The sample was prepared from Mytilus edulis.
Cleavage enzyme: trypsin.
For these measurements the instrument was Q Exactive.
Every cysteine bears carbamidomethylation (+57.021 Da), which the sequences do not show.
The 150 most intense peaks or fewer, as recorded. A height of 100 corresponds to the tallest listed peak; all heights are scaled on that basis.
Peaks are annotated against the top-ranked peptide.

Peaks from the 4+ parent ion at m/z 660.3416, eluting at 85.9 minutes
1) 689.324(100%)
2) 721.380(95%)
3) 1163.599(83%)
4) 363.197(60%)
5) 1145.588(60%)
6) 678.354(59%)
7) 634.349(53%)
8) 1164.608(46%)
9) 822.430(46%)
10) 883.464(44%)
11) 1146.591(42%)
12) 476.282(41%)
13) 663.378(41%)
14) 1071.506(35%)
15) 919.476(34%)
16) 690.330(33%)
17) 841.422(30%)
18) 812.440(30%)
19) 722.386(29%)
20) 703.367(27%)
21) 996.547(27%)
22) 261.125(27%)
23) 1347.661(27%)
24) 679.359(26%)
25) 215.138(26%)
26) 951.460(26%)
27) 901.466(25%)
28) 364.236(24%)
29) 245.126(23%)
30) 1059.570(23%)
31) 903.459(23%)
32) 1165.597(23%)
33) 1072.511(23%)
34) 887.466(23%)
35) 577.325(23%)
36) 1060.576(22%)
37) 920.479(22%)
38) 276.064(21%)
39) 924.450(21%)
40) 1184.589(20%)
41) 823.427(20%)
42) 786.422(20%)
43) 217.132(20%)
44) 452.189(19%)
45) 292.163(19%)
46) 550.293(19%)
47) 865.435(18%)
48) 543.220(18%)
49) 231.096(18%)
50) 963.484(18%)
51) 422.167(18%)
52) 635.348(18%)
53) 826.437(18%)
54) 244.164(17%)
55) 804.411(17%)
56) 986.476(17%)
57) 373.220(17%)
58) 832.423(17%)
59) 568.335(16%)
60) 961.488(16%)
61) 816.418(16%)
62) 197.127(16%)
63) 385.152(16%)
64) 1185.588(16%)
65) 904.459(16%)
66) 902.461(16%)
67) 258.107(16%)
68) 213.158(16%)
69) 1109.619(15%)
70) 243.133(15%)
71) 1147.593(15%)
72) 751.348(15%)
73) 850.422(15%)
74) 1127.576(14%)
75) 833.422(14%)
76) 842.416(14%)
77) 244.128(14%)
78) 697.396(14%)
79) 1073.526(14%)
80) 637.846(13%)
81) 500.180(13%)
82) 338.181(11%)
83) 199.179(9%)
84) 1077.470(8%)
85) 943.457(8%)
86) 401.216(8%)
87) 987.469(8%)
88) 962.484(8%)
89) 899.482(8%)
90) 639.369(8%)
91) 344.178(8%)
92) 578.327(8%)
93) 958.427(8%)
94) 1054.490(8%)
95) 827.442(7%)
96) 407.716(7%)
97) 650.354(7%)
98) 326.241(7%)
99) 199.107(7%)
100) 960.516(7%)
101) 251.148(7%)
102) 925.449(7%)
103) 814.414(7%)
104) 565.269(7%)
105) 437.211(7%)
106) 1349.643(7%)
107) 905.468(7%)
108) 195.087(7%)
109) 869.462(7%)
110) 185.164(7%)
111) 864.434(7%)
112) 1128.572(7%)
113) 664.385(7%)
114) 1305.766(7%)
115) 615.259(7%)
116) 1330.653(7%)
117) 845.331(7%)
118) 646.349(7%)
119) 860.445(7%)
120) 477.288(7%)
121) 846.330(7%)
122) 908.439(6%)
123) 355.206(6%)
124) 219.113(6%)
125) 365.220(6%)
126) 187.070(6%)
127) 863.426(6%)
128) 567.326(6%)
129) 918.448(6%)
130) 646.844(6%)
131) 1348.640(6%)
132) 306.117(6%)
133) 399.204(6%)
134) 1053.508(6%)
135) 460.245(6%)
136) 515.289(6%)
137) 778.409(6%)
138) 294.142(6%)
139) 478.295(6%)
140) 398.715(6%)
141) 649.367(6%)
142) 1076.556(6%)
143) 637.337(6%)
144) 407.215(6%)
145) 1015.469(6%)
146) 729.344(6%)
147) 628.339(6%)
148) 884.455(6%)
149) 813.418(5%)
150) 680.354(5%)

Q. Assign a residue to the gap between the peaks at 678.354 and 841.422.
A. Difference 163.068, in line with tyrosine (Y) (residue mass 163.063).

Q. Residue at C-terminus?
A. R, arginine.

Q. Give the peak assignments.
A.
721.380,y_7+
1163.599,y_11+
363.197,y_3+
1145.588,y_11-H2O+
678.354,b_6+
634.349,y_6+
1164.608,y_11+ isotope
822.430,y_8+
1146.591,y_11-H2O+ isotope
476.282,y_4+
1071.506,b_9+
919.476,y_9+
841.422,b_7+
722.386,y_7+ isotope
703.367,y_7-H2O+
1347.661,b_11+
679.359,b_6+ isotope
215.138,int TL
901.466,y_9-H2O+
364.236,b_3+
245.126,y_2-NH3+
1072.511,b_9+ isotope
577.325,y_5+
920.479,y_9+ isotope
924.450,b_8-H2O+
1184.589,b_10+
823.427,y_8+ isotope
452.189,int HGEQ
292.163,int YK
550.293,b_5+
231.096,int TE
635.348,y_6+ isotope
804.411,y_8-H2O+
373.220,int KPF
197.127,int TL-H2O
1185.588,b_10+ isotope
902.461,y_9-H2O+ isotope
258.107,int EQ
243.133,int EL
1147.593,y_11-H2O+ 2nd isotope
637.846,y_12-NH3++
199.179,a_2+
899.482,y_16++
344.178,int TEL
578.327,y_5+ isotope
1054.490,b_9-NH3+
650.354,a_6+
199.107,int PT
251.148,int LH
925.449,b_8-H2O+ isotope
437.211,int LHGE
195.087,int HG
1330.653,b_11-NH3+
646.349,y_12++
860.445,b_14++
477.288,y_4+ isotope
187.070,int GE
646.844,y_12++ isotope
1053.508,b_9-H2O+
460.245,y_9++
637.337,y_12-H2O++
813.418,a_7+

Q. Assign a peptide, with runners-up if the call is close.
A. {"ILHGEQYTELYKPFPTSGTLTSR": "99%"}

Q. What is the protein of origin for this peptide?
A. Peroxisomal multifunctional enzyme type 2 (MEDL_66779, A0A8S3VDI8), residues 395 to 417 (other genes whose proteins hold it: 1).

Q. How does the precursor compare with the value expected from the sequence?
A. The calculated m/z equals 660.3432; accordingly, the error equals -2.5 ppm.

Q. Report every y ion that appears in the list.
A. y3, y4, y5, y6, y7, y8, y9, y11, y12 and y16.

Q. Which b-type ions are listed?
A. b3, b5, b6, b7, b9, b10, b11 and b14.